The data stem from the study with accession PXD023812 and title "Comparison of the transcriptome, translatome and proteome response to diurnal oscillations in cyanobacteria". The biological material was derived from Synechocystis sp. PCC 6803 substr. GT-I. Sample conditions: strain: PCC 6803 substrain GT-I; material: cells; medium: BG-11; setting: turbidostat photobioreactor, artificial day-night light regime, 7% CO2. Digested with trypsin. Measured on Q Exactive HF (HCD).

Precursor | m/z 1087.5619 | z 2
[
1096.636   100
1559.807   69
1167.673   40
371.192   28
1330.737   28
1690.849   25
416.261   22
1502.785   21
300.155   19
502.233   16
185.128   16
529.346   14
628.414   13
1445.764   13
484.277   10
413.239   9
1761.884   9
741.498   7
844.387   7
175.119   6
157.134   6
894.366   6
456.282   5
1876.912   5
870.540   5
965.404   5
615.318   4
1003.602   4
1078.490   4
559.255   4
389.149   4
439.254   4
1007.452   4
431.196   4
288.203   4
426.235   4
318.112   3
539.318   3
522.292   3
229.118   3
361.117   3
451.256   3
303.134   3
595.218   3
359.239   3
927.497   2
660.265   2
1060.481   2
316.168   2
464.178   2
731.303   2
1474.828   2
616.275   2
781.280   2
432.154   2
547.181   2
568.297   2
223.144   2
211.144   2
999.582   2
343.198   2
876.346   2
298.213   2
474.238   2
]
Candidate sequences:
1. IALDAMGGDYAPEEIVIGAIR | 0.99
Mods: none; Formula: C96H156N24O31S; Calculated mass: 2173.1089 Da; Precursor mass error: +0.2 ppm; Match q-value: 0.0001; Protein: Phosphate acyltransferase (plsX, P73950); Location: 8-28; Organism: Synechocystis sp.; Observed mass: 2173.109 Da; Stretches of unproven order: I1-A2
Peaks accounted for:
y1+	175.119
y2+	288.203
y3+	359.239
y4+	416.261
y5+	529.346
y6+	628.414
y7+	741.498
y8+	870.540
y9+	999.582
y10+	1096.636
y11+	1167.673
y12+	1330.737
y13+	1445.764
y14+	1502.785
y15+	1559.807
y16+	1690.849
y17+	1761.884
y18+	1876.912
b2+	185.128
b3+	298.213
b4+	413.239
b5+	484.277
b6+	615.318
b9+	844.387
b10+	1007.452
b11+	1078.490
b11-H2O+	1060.481
a2+	157.134
a5+	456.282
int LD	229.118
int ALD	300.155
int DAM	318.112
int MGGD	361.117
int ALDA	371.192
int LDAM	431.196
int PEEIV	568.297